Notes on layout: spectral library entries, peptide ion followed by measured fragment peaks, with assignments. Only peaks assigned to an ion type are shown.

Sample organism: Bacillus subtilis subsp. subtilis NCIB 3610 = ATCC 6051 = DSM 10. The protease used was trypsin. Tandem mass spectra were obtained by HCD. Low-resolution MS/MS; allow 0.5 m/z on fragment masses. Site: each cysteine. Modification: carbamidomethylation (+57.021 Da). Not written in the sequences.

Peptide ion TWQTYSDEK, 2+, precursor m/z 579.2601
BEGIN PEAKS
258.11 <0.25> (y2-H2O)
260.11 <1.00> (a2)
270.09 <0.05> (b2-H2O)
276.17 <0.29> (y2)
288.07 <0.57> (b2)
391.10 <0.07> (y3)
416.11 <0.05> (b3)
426.85 <0.10> (y7-H2O++)
478.22 <0.29> (y4)
479.12 <0.04> (y4 M+1)
641.10 <0.18> (y5)
642.13 <0.05> (y5 M+1)
724.31 <0.06> (y6-H2O)
742.31 <0.43> (y6)
743.35 <0.09> (y6 M+1)
870.30 <0.42> (y7)
871.29 <0.25> (y7 M+1)
END PEAKS
Estimated probability: 99%

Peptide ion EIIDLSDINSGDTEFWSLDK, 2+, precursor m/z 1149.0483
BEGIN PEAKS
215.14 <0.87> (a2)
225.14 <0.18> (b2-H2O)
243.12 <1.00> (b2)
262.11 <0.41> (y2)
338.19 <0.23> (b3-H2O)
375.20 <0.20> (y3)
453.18 <0.67> (b4-H2O)
454.21 <0.27> (b4-H2O M+1)
462.17 <0.78> (y4)
463.20 <0.28> (y4 M+1)
471.18 <0.94> (b4)
472.19 <0.32> (b4 M+1)
556.29 <0.25> (a5)
584.19 <0.35> (b5)
648.21 <0.54> (y5)
649.22 <0.25> (y5 M+1)
653.37 <0.21> (b6-H2O)
768.41 <0.23> (b7-H2O)
786.28 <0.36> (b7)
795.44 <0.34> (y6)
796.48 <0.20> (y6 M+1)
1025.39 <0.46> (y8)
1026.51 <0.31> (y8 M+1)
1197.57 <0.18> (y10)
END PEAKS
Estimated probability: 99%

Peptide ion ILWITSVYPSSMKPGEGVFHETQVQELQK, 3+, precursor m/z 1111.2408
BEGIN PEAKS
227.12 <0.49> (b2)
257.12 <0.14> (y2-H2O)
258.10 <0.19> (y2-NH3)
275.25 <0.13> (y2)
388.39 <0.31> (y3)
395.21 <0.17> (b3-H2O)
413.24 <1.00> (b3)
498.28 <0.13> (a4)
517.19 <0.16> (y4)
526.20 <0.18> (b4)
645.26 <0.22> (y5)
696.27 <0.16> (b6-H2O)
744.33 <0.14> (y6)
913.63 <0.21> (y16++)
977.45 <0.15> (y17++)
1102.63 <0.11> (y9)
END PEAKS
Estimated probability: 99%

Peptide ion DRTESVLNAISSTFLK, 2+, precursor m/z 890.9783
BEGIN PEAKS
242.15 <0.17> (y2-H2O)
255.10 <0.15> (b2-NH3)
260.21 <0.73> (y2)
272.15 <0.15> (b2)
407.21 <0.47> (y3)
458.30 <0.32> (b8++)
485.05 <0.19> (b4-NH3)
493.90 <1.00> (b9++)
502.22 <0.18> (b4)
508.20 <0.26> (y4)
550.44 <0.44> (b10++)
593.84 <0.53> (b11++)
595.27 <0.25> (y5)
682.34 <0.53> (y6)
683.38 <0.10> (y6 M+1)
688.26 <0.31> (b6)
795.41 <0.15> (y7)
801.36 <0.36> (b7)
802.37 <0.08> (b7 M+1)
833.68 <0.75> (y15++)
915.37 <0.37> (b8)
980.57 <0.15> (y9)
986.47 <0.82> (b9)
987.57 <0.24> (b9 M+1)
1071.51 <0.24> (a10)
1093.59 <0.12> (y10)
1099.51 <0.55> (b10)
1100.57 <0.20> (b10 M+1)
1186.60 <0.26> (b11)
END PEAKS
Estimated probability: 99%

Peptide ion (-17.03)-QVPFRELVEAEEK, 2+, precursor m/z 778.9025
BEGIN PEAKS
258.11 <0.94> (y2-H2O)
276.14 <0.81> (y2)
308.17 <0.10> (b3)
387.19 <0.34> (y3-H2O)
405.15 <0.17> (y3)
427.35 <0.13> (b7++ or a4)
458.25 <0.05> (y4-H2O)
476.39 <0.63> (y4)
587.19 <0.12> (y5-H2O)
605.19 <0.21> (y5)
611.18 <0.09> (b5)
673.89 <0.18> (y11++)
723.37 <0.11> (b6-NH3 or y12++)
740.30 <0.24> (b6)
741.20 <0.07> (b6 M+1)
770.02 <0.21> (p-H2O++)
836.46 <0.07> (b7-NH3)
853.44 <0.40> (b7)
854.50 <0.09> (b7 M+1)
924.49 <0.29> (a8)
952.50 <0.66> (b8)
953.49 <0.16> (b8 M+1)
1081.61 <1.00> (b9)
1082.78 <0.35> (b9 M+1)
1124.60 <0.19> (a10)
1152.57 <0.54> (b10)
1153.66 <0.22> (b10 M+1)
END PEAKS
Estimated probability: 99%